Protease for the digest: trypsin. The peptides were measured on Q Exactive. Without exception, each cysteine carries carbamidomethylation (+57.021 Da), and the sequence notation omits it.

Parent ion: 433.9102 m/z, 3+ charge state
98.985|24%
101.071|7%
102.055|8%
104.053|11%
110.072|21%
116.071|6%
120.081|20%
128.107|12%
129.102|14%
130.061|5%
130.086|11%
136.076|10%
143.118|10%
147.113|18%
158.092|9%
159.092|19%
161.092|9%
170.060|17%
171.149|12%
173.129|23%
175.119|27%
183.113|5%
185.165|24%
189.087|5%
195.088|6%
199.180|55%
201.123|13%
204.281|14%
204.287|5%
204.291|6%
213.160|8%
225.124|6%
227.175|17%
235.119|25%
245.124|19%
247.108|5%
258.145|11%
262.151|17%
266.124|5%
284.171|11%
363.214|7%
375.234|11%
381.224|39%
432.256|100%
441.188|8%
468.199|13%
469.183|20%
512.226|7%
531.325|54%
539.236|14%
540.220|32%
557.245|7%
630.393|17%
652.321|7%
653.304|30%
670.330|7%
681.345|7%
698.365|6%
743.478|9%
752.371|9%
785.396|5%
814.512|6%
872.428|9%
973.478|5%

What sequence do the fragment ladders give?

For the precursor at m/z 433.9102 in charge state 3+, the neutral mass is 1298.709 Da.

Take water plus a proton (19.018) as the start and read the y series from the C-terminus:
y1 175.119: +156.101 = R
y2 262.151: +87.032 = S
y3 375.234: +113.083 = L/I
y4 432.256: +57.022 = G
y5 531.325: +99.069 = V
y6 630.393: +99.068 = V
y7 743.478: +113.085 = L/I
y8 814.512: +71.034 = A
MH+ - last y ion: 485.20 = an unassigned stretch

b ions: N-terminus first, starting mass one proton (1.007):
b ion 557.245: +556.238 = an unassigned stretch
b ion 670.330: +113.085 = L/I

Together the steps give <485.20>ALVVGLSR, with each open stretch written as its mass. Read L as L or I.

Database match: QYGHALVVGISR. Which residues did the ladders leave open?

The gap of 485.20 is QYGH, calculated 485.202.
Whole peptide: calculated 1298.710 Da, measured 1298.709.

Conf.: 99%
Annotation: y1 = 175.119 | y2 = 262.151 | y3 = 375.234 | y4 = 432.256 | y5 = 531.325 | y6 = 630.393 | y7 = 743.478 | y8 = 814.512 | b5 = 557.245 | b6 = 670.330 | y1-17 = 158.092 | y2-17 = 245.124 | b4-18 = 468.199 | b4-17 = 469.183 | b5-18 = 539.236 | b5-17 = 540.220 | b6-18 = 652.321 | b6-17 = 653.304 | b7-17 = 752.371 | a1 = 101.071 | internal IS-28 = 173.129 | internal IS-18 = 183.113 | internal LV-28 = 185.165 | internal GH = 195.088 | internal IS = 201.123 | internal LV = 213.160 | internal GIS = 258.145 | internal GHA = 266.124 | H immonium = 110.072 | Y immonium = 136.076